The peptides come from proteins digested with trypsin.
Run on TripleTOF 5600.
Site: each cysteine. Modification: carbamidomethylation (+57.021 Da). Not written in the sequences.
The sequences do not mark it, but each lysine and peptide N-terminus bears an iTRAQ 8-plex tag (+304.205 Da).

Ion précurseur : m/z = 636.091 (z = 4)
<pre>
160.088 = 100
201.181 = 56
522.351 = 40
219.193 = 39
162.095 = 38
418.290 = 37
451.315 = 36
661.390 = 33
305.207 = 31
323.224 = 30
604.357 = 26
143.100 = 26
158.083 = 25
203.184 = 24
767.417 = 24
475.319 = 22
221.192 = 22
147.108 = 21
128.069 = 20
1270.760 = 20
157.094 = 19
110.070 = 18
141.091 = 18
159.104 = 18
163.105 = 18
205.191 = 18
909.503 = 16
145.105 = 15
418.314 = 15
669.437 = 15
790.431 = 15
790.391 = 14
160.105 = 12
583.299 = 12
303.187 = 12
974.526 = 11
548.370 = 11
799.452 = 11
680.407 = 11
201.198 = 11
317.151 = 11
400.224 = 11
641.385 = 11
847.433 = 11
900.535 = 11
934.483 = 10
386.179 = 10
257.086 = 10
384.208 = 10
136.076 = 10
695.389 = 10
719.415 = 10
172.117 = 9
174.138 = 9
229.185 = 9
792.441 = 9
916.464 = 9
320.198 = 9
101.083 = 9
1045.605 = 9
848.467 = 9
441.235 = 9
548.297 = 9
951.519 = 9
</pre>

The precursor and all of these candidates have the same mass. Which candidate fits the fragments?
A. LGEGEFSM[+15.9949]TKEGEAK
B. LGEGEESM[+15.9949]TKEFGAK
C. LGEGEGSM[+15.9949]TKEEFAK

LGEGEGSM[+15.9949]TKEEFAK, labeled C.

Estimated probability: 99%
Identified fragments: b1+ = 418.290, y1+ = 451.315, b2+ = 475.319, y2+ = 522.351, b3+ = 604.357, b4+ = 661.390, y6++ = 680.407, b5+ = 790.431, int. TKEE = 792.441, b6+ = 847.433, y5-H2O+ = 909.503, b7-H2O+ = 916.464, b7+ = 934.483